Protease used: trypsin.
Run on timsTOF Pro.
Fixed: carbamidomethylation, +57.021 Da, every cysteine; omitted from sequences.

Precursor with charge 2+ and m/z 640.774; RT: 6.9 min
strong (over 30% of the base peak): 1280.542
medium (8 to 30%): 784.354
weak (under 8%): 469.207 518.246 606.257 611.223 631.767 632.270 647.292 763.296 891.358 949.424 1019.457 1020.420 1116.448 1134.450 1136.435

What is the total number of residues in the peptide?
Length: 10 residues.

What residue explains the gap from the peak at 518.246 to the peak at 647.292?
Observed 129.046, residue mass 129.043, matched to glutamate (E).

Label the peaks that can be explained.
518.246 y4; 647.292 y5 +E; 784.354 y6 +H; 763.296 b6; 891.358 b7 +Q; 1020.420 b8 +E; 1134.450 b9 +N; 1116.448 b9-H2O; 631.767 p-H2O²⁺; 632.270 p-NH3²⁺; 1280.542 p

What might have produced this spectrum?
FDAYHEQENK
Confidence in the match: 0.99

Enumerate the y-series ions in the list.
y4, y5 and y6.

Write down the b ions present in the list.
b6, b7, b8 and b9.

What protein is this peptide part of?
Septin-type G domain-containing protein (PDIGIT_LOCUS218, A0A9W4TZ78), residues 153 to 162.